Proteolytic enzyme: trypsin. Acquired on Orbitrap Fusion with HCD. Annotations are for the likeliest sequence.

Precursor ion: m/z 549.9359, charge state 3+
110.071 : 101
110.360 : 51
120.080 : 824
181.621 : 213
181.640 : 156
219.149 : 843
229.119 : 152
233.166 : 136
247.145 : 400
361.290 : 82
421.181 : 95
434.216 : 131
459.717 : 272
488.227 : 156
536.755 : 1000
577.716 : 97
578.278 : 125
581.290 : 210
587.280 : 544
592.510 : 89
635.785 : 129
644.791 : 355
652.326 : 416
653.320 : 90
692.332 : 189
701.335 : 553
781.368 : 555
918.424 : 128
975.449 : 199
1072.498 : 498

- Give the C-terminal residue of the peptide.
  Arginine, symbol R.

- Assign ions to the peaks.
  immonium H at 110.071; immonium F at 120.080; a2 at 219.149; internal LD at 229.119; b2 at 247.145; internal PGHE at 421.181; y4 at 434.216; y8++ at 459.717; y9++ at 488.227; y10++ at 536.755; y11-H2O++ at 578.278; y5 at 581.290; y11++ at 587.280; y12-H2O++ at 635.785; y12++ at 644.791; y6 at 652.326; y13-H2O++ at 692.332; y13++ at 701.335; y7 at 781.368; y8 at 918.424; y9 at 975.449; y10 at 1072.498

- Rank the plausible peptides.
  VFLDTPGHEAFGAMR
Match probability: 99%

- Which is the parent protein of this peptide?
  Translation initiation factor IF-2, chloroplastic (At1g17220, Q9SHI1), residues 555 to 569 (not unique: other genes encoding it, 1).

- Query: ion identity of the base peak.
  m/z: 536.755 | Ion: y10++ | Description: the last 10 residues (PGHEAFGAMR), charge 2+

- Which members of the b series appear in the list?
  b2.

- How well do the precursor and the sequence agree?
  The theoretical m/z is 549.9364, which gives an error of -1.0 ppm.